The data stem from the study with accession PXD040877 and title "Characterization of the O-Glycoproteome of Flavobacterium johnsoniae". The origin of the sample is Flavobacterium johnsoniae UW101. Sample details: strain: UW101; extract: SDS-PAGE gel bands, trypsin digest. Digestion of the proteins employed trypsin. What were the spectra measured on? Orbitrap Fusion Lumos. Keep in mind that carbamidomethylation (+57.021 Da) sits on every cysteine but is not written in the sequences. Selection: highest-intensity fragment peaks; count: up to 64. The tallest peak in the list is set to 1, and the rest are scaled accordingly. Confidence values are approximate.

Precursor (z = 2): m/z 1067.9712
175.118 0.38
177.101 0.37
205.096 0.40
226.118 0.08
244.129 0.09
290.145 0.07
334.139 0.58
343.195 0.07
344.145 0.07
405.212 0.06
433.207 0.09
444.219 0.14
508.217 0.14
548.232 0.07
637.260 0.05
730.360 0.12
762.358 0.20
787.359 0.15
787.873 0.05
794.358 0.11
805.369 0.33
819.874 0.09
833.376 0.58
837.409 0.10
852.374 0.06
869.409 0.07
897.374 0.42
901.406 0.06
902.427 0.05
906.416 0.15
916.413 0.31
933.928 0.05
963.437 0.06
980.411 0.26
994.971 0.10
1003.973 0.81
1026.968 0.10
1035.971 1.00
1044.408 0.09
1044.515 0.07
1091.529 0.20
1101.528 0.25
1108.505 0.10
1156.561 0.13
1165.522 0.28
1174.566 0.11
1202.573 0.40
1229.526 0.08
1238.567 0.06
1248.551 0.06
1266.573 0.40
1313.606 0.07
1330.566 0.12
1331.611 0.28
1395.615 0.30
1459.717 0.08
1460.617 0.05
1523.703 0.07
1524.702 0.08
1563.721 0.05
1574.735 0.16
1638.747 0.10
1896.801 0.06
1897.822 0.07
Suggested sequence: GFEVDKETGKM[Oxidation]PYEAM[Oxidation]DR (confidence 99%)
Modified residues: oxidation on M11 and oxidation on M16
Theoretical neutral mass: 2133.9347 Da
Precursor mass error: -3.2 ppm
From protein: GldM (gldM, A5FIT0)
Protein's organism: Flavobacterium johnsoniae
Measured neutral mass: 2133.928 Da
Peak assignments:
175.118 0.38 y1
177.101 0.37 a2
205.096 0.40 b2
226.118 0.08 ?
244.129 0.09 ?
290.145 0.07 y2
334.139 0.58 b3
343.195 0.07 int VDK
344.145 0.07 int EVD
405.212 0.06 a4
433.207 0.09 b4
444.219 0.14 y4-CH4SO
508.217 0.14 y4
548.232 0.07 b5
637.260 0.05 y5
730.360 0.12 ?
762.358 0.20 y13-CH4SO^2
787.359 0.15 b7-H2O
787.873 0.05 ?
794.358 0.11 y13^2
805.369 0.33 b7
819.874 0.09 ?
833.376 0.58 y7-CH4SO
837.409 0.10 ?
852.374 0.06 ?
869.409 0.07 y15-CH4SO^2
897.374 0.42 y7
901.406 0.06 y15^2
902.427 0.05 ?
906.416 0.15 b8
916.413 0.31 ?
933.928 0.05 ?
963.437 0.06 b9
980.411 0.26 y8-CH4SO
994.971 0.10 ?
1003.973 0.81 ?
1026.968 0.10 ?
1035.971 1.00 precursor-CH4SO^2
1044.408 0.09 y8
1044.515 0.07 ?
1091.529 0.20 b10
1101.528 0.25 ?
1108.505 0.10 y9-CH4SO
1156.561 0.13 ?
1165.522 0.28 y10-CH4SO
1174.566 0.11 b11-CH4SO
1202.573 0.40 ?
1229.526 0.08 y10
1238.567 0.06 b11
1248.551 0.06 ?
1266.573 0.40 y11-CH4SO
1313.606 0.07 ?
1330.566 0.12 y11
1331.611 0.28 ?
1395.615 0.30 y12-CH4SO
1459.717 0.08 ?
1460.617 0.05 ?
1523.703 0.07 y13-CH4SO
1524.702 0.08 y13-CH4SO iso1
1563.721 0.05 b14-CH4SO
1574.735 0.16 ?
1638.747 0.10 ?
1896.801 0.06 ?
1897.822 0.07 ?